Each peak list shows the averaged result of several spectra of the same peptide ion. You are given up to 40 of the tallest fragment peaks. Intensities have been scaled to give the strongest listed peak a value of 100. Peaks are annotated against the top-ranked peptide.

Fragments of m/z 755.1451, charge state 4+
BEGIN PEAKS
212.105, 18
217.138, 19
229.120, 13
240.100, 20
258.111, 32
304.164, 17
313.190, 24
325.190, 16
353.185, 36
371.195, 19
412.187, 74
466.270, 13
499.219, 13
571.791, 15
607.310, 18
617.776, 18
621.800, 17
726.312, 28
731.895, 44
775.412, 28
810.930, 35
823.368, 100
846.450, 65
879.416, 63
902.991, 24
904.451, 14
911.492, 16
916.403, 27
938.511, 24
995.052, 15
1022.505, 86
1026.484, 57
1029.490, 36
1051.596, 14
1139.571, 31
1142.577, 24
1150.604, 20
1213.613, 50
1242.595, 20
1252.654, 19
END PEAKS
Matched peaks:
y2	304.164
y8	1022.505
y9	1150.604
y12^2	731.895
y13^2	775.412
y14^2	810.930
y15^2	846.450
y16^2	902.991
y17^2	938.511
y18^2	995.052
y19^2	1051.596
b8	916.403
b9	1029.490
b10	1142.577
b10^2	571.791
b11	1213.613
b11^2	607.310
int PSK	313.190
Match: ASQMFDHVILAIAASPSKKPMFTLEER (90%)
Modifications: none | Intensity explained: 46% | Backbone bonds with an ion: 11 of 26 | Order not fixed by the main ion series: A1-V8, P16-K18, P20-E25, E26-R27

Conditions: The sample is from Escherichia coli. The technique used to fragment the peptides was HCD.